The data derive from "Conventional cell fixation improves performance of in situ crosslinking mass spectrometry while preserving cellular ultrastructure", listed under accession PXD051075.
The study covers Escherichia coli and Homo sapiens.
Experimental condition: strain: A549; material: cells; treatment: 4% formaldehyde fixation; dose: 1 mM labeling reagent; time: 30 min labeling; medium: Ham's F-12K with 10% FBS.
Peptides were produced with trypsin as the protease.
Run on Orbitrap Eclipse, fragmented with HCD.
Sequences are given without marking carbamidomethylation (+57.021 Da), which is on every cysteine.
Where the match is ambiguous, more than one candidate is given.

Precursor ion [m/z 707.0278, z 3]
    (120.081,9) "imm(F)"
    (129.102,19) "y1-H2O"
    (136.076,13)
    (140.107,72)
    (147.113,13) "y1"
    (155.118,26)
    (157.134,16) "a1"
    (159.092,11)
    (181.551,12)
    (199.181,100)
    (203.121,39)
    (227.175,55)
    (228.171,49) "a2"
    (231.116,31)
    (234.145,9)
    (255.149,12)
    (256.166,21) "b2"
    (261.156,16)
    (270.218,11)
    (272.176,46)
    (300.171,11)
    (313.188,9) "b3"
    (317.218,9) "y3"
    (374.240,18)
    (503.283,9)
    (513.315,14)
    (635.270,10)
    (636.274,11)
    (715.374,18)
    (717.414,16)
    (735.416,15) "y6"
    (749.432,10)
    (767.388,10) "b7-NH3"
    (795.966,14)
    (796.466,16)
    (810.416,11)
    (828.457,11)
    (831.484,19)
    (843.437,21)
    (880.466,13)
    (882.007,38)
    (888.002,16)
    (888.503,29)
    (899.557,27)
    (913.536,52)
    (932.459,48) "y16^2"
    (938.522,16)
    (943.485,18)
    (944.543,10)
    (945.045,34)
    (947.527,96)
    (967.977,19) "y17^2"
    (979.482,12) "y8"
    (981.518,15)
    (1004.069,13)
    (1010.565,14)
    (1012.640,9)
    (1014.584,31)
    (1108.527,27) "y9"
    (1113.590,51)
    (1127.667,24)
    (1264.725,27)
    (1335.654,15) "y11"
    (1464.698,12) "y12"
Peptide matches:
- K(prop)AGTQIENIEEDFRDGLK (confidence 0.90)
Share of listed intensity explained: 20%
Cleavages seen: 10 of 17
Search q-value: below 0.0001
Protein match: Alpha-actinin-1 (ACTN1, P12814)
Location: 47-64
Organism: Homo sapiens